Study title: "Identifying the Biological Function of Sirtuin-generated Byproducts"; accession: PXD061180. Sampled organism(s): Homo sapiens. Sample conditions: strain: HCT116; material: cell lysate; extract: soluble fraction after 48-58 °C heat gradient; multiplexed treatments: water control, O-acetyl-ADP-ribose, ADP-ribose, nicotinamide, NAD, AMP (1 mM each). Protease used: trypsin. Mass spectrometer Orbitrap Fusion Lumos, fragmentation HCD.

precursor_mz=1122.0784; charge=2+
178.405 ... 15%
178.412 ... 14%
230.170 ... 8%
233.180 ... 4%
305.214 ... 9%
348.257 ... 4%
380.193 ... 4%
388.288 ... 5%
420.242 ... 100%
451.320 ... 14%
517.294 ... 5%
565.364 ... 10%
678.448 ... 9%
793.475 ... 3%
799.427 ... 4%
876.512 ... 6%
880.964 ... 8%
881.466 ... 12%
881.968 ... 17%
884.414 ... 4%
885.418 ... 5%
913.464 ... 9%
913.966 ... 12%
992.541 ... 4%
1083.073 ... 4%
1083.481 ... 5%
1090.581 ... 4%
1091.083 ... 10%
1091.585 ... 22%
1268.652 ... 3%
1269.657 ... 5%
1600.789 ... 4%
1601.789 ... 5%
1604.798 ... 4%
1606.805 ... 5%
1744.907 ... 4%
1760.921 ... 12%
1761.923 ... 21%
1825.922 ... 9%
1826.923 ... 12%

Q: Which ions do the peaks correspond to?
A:
intact tag 305.214
internal PPAN 380.193
b1 420.242
y1 451.320
b2 517.294
y2 565.364
y3 678.448
y4 793.475
b5 799.427
y5-CH4SO 876.512

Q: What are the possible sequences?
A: {"[TMTpro]-DPPANLFEDM[Oxidation]DLNK[TMTpro]": "99%"}

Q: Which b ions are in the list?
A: b1, b2 and b5.